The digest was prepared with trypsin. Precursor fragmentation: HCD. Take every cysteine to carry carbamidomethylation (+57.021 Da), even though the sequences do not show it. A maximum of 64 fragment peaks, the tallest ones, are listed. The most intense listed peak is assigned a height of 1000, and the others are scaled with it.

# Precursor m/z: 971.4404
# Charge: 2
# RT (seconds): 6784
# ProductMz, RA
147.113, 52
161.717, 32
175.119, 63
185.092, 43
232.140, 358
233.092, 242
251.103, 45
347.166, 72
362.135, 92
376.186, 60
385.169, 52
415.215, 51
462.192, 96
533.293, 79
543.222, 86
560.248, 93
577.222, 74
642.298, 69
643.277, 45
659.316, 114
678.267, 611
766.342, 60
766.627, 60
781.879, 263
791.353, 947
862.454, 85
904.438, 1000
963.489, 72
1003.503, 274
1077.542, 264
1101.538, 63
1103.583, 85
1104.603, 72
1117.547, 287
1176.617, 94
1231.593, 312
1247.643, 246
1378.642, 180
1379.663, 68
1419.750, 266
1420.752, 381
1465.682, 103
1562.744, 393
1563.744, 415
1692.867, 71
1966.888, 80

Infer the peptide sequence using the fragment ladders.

For precursor m/z 971.4404 and charge 2+: neutral mass 1940.866 Da.

y ions: C-terminus first, starting mass water plus a proton (19.018):
y1 175.119: +156.101 = R
y2 232.140: +57.021 = G
y3 347.166: +115.026 = perhaps D
y4 462.192: +115.026 = D
y5 577.222: +115.030 = D
y6 678.267: +101.045 = T
y7 791.353: +113.086 = L/I
y8 904.438: +113.085 = L/I
y9 1003.503: +99.065 = V
y10 1117.547: +114.044 = N
y11 1231.593: +114.046 = N
y12 1378.642: +147.049 = F
y13 1465.682: +87.040 = S
y14 1562.744: +97.062 = P
Mass difference, last y ion to MH+: 379.13 = a gap, left open

Partial sequence: [gap 379.13]PSFNNVLLTDD[gap 115.026]GR. L = Leu or Ile.

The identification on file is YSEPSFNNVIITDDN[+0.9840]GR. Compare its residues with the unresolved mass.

379.13: YSE, 379.138 by calculation
115.026: N[+0.9840], 115.027 by calculation
Total: 1940.875 Da calculated, 1940.866 Da from the precursor.

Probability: 99%
Interpreted peaks: 175.119 y1, 232.140 y2, 347.166 y3, 462.192 y4, 577.222 y5, 678.267 y6, 791.353 y7, 904.438 y8, 1003.503 y9, 1117.547 y10, 1231.593 y11, 1378.642 y12, 1465.682 y13, 1562.744 y14, 781.879 y14(2+), 251.103 b2, 233.092 b2-H2O, 362.135 b3-H2O, 185.092 int PS, 560.248 int PSFNN, 659.316 int PSFNNV, 1563.744 y14 13C